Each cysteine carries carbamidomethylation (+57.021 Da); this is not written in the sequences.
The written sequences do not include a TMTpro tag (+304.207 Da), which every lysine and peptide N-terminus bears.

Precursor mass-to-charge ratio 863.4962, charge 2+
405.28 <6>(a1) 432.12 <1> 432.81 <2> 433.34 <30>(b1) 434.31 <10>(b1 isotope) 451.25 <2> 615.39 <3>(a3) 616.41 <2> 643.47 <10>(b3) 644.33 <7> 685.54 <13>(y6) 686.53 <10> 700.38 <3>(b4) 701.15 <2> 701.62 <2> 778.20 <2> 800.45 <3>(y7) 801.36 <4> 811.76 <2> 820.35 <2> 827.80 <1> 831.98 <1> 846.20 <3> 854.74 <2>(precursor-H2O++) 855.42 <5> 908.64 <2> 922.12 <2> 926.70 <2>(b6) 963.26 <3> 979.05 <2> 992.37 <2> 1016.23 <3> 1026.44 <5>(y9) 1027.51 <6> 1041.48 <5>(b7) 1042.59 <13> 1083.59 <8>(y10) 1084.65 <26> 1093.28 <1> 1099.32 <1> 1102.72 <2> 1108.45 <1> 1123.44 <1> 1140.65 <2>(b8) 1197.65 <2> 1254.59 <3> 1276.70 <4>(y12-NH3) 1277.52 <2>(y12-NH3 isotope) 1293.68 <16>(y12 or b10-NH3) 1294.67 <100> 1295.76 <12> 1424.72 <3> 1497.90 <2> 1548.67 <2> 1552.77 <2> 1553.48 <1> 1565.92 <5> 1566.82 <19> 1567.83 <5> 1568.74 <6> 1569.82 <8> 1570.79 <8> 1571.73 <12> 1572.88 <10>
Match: QPIGPEDVLGLQR [secure]
Modifications: only the fixed ones | Chemical formula: C70[13C]7H129N19[15N]2O23 | Error: +1.9 ppm | Backbone bonds with an ion: 6 of 12 | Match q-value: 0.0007 | Species: Mus musculus | Stretches of unproven order: P2-I3, P5-E6, L9-R13

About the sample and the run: Source species: Mus musculus. Proteomics part of a multi-omics study of retinal aging across nine genetically diverse mouse strains (C57BL/6J, 129S1/SvImJ, NZO/HlLtJ, WSB/EiJ, CAST/EiJ, PWK/PhJ, NOD/ShiLtJ, A/J, BALB/cJ) at 4, 12 and 18+ months in both sexes. Retinal samples were randomized into TMTpro 16-plex multiplexes with a pooled carrier channel, so each run mixes strains and ages. Recorded for this sample: material: retina; mixed conditions: nine mouse strains at 4, 12 and 18 months, both sexes, plus pooled carrier channel. Protein digestion was performed with trypsin. Run on Orbitrap Eclipse, fragmented with CID. Fragment masses are of low resolution, good to about 0.5 m/z.